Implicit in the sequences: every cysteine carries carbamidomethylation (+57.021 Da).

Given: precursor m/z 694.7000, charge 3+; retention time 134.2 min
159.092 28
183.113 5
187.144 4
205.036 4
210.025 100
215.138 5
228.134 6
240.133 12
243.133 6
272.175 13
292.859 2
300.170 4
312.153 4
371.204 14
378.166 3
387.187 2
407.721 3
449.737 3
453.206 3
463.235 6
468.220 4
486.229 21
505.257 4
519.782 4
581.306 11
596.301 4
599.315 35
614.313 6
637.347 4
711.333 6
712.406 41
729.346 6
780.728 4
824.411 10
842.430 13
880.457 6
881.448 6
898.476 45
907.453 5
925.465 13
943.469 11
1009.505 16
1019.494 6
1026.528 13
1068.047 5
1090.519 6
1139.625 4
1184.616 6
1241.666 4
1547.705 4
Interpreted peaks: imm(W) at 159.092 | internal IT-CO at 187.144 | internal IT at 215.138 | internal NI at 228.134 | b2-H2O at 240.133 | internal WL-CO at 272.175 | internal WL at 300.170 | y3 at 371.204 | b3 at 387.187 | y7^2+ at 449.737 | internal IDHS at 453.206 | b8-H2O^2+ at 463.235 | y4-H2O at 468.220 | y4 at 486.229 | y8-NH3^2+ at 505.257 | b9-H2O^2+ at 519.782 | y5-H2O at 581.306 | b5-H2O at 596.301 | y5 at 599.315 | b5 at 614.313 | b6-H2O at 711.333 | y6 at 712.406 | b6 at 729.346 | b7-H2O at 824.411 | b7 at 842.430 | y7-H2O at 880.457 | y7-NH3 at 881.448 | y7 at 898.476 | b8-H2O at 925.465 | b8 at 943.469 | y8-NH3 at 1009.505 | y8 at 1026.528 | y9 at 1139.625 | b10 at 1184.616
Suggested sequence: EKENIDITLQWLIDHSK
Est. probability: 99%
Next best: -
Modifications: none; Calculated mass: 2081.0793 Da; Precursor mass error: -0.6 ppm; Matched intensity: 70%; Bond coverage: 11 of 16; From protein: ADP-ribosylation factor-like protein 8B (arl-8, G5EDC6); Location: 166-182; Organism: Caenorhabditis elegans; Order taken from the database: E1-E3, N4-I5, H15-K17

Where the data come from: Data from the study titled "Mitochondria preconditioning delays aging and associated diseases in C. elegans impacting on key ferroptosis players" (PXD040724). The origin of the sample is Caenorhabditis elegans. The study asks whether mild iron depletion, through frataxin silencing or the iron chelator bipyridine, protects C. elegans against hypoxia-, age- and proteotoxicity-induced neuromuscular decline, possibly by counteracting ferroptosis. Proteomics of worm lysates was used to examine the mechanism. Protease: trypsin. Acquired on Q Exactive.